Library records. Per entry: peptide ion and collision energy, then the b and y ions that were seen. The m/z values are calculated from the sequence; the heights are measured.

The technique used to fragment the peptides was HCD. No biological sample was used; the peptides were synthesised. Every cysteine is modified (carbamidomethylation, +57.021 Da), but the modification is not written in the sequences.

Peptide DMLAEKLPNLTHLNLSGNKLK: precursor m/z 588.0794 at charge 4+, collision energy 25
247.07 28 b2+
360.16 10 b3+
431.20 2 b4+
516.97 8 y14+++
597.36 7 y16+++
640.37 13 y17+++
664.05 77 y18+++
701.75 100 y19+++
726.42 3 y13++
774.95 11 y14++
801.42 2 b7+
831.49 3 y15++

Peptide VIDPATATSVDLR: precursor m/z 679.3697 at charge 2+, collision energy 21
175.12 2 y1+
213.16 32 b2+
288.20 13 y2+
328.19 42 b3+
403.23 3 y3+
425.24 2 b4+
496.28 5 b5+
502.30 3 y4+
515.78 100 y10++
573.29 71 y11++
589.33 8 y5+
597.32 7 b6+
629.84 4 y12++
668.36 8 b7+
690.38 18 y6+
761.42 17 y7+
769.41 3 b8+
862.46 14 y8+
933.50 5 y9+
1030.55 45 y10+
1070.54 3 b11+
1145.58 46 y11+

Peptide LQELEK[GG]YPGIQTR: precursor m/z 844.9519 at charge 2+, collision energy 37
175.12 9 y1+
242.15 36 b2+
276.17 4 y2+
371.19 26 b3+
404.23 8 y3+
484.28 3 b4+
517.31 3 y4+
574.33 8 y5+
613.32 2 b5+
671.38 100 y6+
834.45 46 y7+
1076.58 27 y8+
1205.63 25 y9+
1318.71 17 y10+
1447.75 15 y11+

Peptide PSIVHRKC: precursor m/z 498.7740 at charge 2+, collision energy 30
179.05 44 y1+
185.09 47 b2+
298.18 47 b3+
307.14 21 y2+
350.19 17 y5++
406.73 43 y6++
409.75 52 b7++
450.25 86 y7++
463.24 29 y3+
600.30 100 y4+
699.37 88 y5+
812.46 41 y6+
899.49 61 y7+

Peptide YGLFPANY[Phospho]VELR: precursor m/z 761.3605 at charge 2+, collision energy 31
175.12 3 y1+
221.09 17 b2+
288.20 7 y2+
334.18 32 b3+
417.25 2 y3+
481.24 2 b4+
516.31 2 y4+
521.24 50 y8++
594.78 17 y9++
759.34 3 y5+
873.39 9 y6+
944.42 12 y7+
1041.48 100 y8+
1188.54 8 y9+

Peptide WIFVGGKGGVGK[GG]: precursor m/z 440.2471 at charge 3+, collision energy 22
261.16 13 y1+
300.17 45 b2+
318.18 11 y2+
330.20 3 y6++
358.71 7 y7++
387.22 21 y8++
417.25 1 y3+
436.75 27 y9++
447.24 10 b3+
474.27 1 y4+
501.28 4 b10++
510.29 100 y10++
529.79 1 b11++
531.29 3 y5+
546.31 3 b4+
566.83 13 y11++
659.38 4 y6+
716.40 8 y7+
773.43 48 y8+
872.49 6 y9+

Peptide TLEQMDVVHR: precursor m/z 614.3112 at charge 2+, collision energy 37
175.12 62 y1+
215.14 74 b2+
312.18 41 y2+
313.17 4 y5++
344.18 12 b3+
378.69 3 y6++
411.25 40 y3+
442.72 2 y7++
472.24 4 b4+
507.25 2 y8++
510.31 76 y4+
563.79 1 y9++
625.34 66 y5+
718.31 1 b6+
756.38 83 y6+
884.44 64 y7+
1013.48 100 y8+
1126.57 3 y9+

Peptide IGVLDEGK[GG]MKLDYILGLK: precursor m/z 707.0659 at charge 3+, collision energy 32
147.11 14 y1+
171.11 27 b2+
260.20 11 y2+
270.18 30 b3+
317.22 22 y3+
383.27 2 b4+
430.30 16 y4+
498.29 3 b5+
543.39 5 y5+
597.35 2 y10++
718.42 6 y11++
746.93 34 y12++
811.45 37 y13++
821.48 11 y7+
845.45 2 b14++
868.97 93 y14++
925.51 100 y15++
926.49 24 b8+
930.50 3 b16++
934.56 13 y8+
975.04 20 y16++
1003.55 90 y17++
1062.66 12 y9+
1193.70 14 y10+
1435.83 2 y11+
1492.86 3 y12+
1576.80 2 b13+